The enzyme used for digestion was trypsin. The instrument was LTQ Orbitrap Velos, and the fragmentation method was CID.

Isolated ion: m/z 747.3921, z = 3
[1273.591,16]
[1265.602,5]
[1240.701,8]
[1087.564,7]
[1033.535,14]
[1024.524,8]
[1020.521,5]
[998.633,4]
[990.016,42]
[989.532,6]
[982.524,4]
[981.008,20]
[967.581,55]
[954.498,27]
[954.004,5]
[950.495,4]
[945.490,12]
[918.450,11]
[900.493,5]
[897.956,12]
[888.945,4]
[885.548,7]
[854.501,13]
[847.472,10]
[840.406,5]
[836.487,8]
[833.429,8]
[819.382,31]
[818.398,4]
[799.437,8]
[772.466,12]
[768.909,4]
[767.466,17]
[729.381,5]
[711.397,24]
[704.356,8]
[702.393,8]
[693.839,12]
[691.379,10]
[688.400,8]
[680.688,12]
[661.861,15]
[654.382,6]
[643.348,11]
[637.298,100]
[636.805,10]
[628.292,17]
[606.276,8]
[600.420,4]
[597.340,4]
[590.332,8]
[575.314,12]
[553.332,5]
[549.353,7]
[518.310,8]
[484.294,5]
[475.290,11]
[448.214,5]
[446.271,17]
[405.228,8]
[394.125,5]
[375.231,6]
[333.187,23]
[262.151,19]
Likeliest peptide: SLPKDVLTLPEEVDQ[+0.9840]EIASR 98%
Mods: deamidation on Q15; Molecular formula: C97H162N24O36; Matched intensity: 73%; Bond coverage: 12 of 19; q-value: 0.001; Order taken from the database: S1-L2, P3-T8, P10-E11
Peak assignments: 637.30: y11++; 967.58: b9+; 990.02: b18++; 819.38: y7+; 954.50: b17++; 711.40: b13++; 333.19: y3+; 981.01: b18-H2O++; 262.15: y2+; 446.27: y4+; 628.29: y11-H2O++; 1273.59: y11+; 661.86: b12++; 1033.54: b19++; 854.50: b8+; 680.69: y18+++; 897.96: b16++; 945.49: b17-H2O++; 575.31: y5+; 693.84: y12++; 475.29: b9-H2O++; 918.45: y8+; 833.43: b15++; 702.39: b13-H2O++; 704.36: y6+; 1024.52: b19-H2O++; 836.49: b8-H2O+; 654.38: internal PKDVLT; 553.33: internal PKDVL; 484.29: b9++; 1020.52: y18++; 768.91: b14++; 888.95: b16-H2O++; 597.34: b11++